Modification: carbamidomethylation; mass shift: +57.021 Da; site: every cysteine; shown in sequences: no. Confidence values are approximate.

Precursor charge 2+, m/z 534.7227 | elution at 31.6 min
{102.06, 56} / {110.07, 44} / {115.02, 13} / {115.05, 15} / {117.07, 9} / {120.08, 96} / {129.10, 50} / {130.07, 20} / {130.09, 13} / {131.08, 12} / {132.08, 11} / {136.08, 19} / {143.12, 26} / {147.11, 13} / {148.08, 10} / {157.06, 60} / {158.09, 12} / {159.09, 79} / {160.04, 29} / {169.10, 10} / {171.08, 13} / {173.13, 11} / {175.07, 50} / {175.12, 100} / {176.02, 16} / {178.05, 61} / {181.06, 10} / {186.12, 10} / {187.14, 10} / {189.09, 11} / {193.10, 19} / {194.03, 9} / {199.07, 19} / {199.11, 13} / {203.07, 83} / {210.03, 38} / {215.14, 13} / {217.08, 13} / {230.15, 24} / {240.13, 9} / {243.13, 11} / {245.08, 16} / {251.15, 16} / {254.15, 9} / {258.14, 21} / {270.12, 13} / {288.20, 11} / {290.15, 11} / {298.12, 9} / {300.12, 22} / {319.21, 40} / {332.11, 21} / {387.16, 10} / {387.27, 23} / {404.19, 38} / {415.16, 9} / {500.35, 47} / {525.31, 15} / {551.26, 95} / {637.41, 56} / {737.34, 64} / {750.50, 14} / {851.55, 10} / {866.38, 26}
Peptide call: SDEWFNDR (confident)
Backbone bonds with an ion: 6 of 7
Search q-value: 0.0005
Precursor neutral mass: 1067.431 Da
Order taken from the database: S1-D2
Marked peaks: 175.12 is y1; 290.15 is y2; 404.19 is y3; 551.26 is y4; 737.34 is y5; 866.38 is y6; 203.07 is b2; 332.11 is b3; 158.09 is y1-NH3; 387.16 is y3-NH3; 175.07 is a2; 102.06 is imm. E; 120.08 is imm. F; 159.09 is imm. W

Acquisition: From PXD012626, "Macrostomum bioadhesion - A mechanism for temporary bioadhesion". This one is from Macrostomum lignano. The proteins were cleaved with trypsin. Note that the data were acquired on Q Exactive with HCD fragmentation.